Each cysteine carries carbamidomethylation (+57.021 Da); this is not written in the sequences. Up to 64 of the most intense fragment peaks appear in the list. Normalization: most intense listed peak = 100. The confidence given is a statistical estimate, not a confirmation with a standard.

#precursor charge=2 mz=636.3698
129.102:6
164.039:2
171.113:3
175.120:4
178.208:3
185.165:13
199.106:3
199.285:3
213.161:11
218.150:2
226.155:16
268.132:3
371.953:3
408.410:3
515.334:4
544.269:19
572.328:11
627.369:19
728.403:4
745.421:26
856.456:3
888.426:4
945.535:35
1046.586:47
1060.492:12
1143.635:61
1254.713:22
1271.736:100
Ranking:
1) KPTSITEVGAIR [firm]
PTMs: none
Formula: C55H98N16O18
Calculated mass: 1270.7245 Da
Intensity explained: 75%
Cleavages seen: 6 of 11
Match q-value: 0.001
Protein match: Myosin-IA (LOC113498484, A0A7E5W113)
Position in protein: 876-887
Observed mass: 1270.725 Da
Ion assignments: 171.113 int. PT-CO, 175.120 y1, 199.106 int. PT, 226.155 b2, 515.334 y5, 572.328 y11++, 627.369 prec-H2O++, 728.403 y7-NH3, 745.421 y7, 945.535 y9, 1046.586 y10, 1143.635 y11, 1271.736 prec

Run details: Species listed for the study: Spodoptera frugiperda and Trichoplusia ni. Sample details: strain: High Five; material: cells; extract: tryptic peptides, high pH reversed-phase prefractionated; method: MaxQuant Andromeda peak list, HCD FTMS. Proteolytic enzyme: trypsin. Peaks come from MaxQuant's processed lists, in which most multiply charged fragments are given as 1+.